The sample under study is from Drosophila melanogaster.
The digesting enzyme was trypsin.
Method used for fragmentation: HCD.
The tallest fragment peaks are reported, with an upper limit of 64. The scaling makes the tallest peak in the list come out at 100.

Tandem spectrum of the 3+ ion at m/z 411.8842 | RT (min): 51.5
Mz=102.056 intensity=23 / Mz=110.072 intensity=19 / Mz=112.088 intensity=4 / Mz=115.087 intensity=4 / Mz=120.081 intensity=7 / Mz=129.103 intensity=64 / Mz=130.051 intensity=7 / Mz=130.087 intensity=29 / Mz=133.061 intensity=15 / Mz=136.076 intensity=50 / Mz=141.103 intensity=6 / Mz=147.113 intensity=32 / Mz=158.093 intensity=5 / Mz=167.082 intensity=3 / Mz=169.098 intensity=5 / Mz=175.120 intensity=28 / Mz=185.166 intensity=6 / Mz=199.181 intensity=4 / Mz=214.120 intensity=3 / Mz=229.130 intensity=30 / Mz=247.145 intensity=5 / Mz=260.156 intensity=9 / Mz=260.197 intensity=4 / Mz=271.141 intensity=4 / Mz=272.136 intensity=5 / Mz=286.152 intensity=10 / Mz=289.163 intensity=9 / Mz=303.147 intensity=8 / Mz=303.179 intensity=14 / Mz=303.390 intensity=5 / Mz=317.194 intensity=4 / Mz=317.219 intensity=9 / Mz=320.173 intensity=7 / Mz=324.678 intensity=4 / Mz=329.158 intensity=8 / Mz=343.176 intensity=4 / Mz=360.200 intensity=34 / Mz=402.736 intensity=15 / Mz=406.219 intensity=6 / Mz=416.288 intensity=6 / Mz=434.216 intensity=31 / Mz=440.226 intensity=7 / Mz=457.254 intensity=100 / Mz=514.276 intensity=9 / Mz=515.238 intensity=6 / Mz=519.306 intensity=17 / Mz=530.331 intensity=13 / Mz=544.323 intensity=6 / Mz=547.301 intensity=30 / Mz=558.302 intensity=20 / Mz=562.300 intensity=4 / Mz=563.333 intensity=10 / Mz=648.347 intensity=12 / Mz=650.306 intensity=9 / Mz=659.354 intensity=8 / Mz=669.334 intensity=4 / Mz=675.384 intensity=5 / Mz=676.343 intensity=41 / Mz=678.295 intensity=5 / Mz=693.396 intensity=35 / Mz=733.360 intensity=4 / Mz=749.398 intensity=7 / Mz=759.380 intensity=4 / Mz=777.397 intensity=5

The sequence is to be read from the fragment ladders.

Converting the precursor at m/z 411.8842 (3+) to neutral mass gives 1232.631 Da.

y ions: C-terminus first, starting mass water plus a proton (19.018):
y1 175.120: +156.102 = R
y2 289.163: +114.043 = N
y3 360.200: +71.037 = A
y4 457.254: +97.054 = P
y5 558.302: +101.048 = T
Remaining mass between the last y ion and MH+: 675.34 = an unresolved gap

The b ladder begins at 1.007 (a proton) and is read from the N-terminus:
b2 320.173: +319.166 = a gap that may be R + Y (this step gives no order)
b3 434.216: +114.043 = N
b4 547.301: +113.085 = L/I
b5 676.343: +129.042 = E
b6 777.397: +101.054 = T

Partial sequence: [gap 319.166]NLETPANR. Mass does not tell L from I, so L stands for either.

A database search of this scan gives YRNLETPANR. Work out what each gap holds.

The gap of 319.166 is YR, calculated 319.164.
Calculated mass 1232.626 Da; observed 1232.631 Da.

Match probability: 99%
Peak labels: 102.056 = immonium E; 112.088 = immonium R-NH3; 136.076 = immonium Y; 141.103 = int(PA-CO); 158.093 = y1-NH3; 169.098 = int(PA); 175.120 = y1; 229.130 = y4++; 271.141 = y5-NH3++; 272.136 = y2-NH3; 289.163 = y2; 303.147 = b2-NH3; 320.173 = b2; 343.176 = y3-NH3; 360.200 = y3; 406.219 = a3; 434.216 = b3; 440.226 = y4-NH3; 457.254 = y4; 519.306 = a4; 547.301 = b4; 558.302 = y5; 648.347 = a5; 669.334 = y6-H2O; 676.343 = b5; 749.398 = a6; 759.380 = b6-H2O; 777.397 = b6
Probably co-isolated: KYNVGIK (2+, m/z 411.25): 147.113 = y1; 260.197 = y2; 317.219 = y3; 416.288 = y4; 530.331 = y5; 562.300 = b5; 675.384 = b6; 693.396 = y6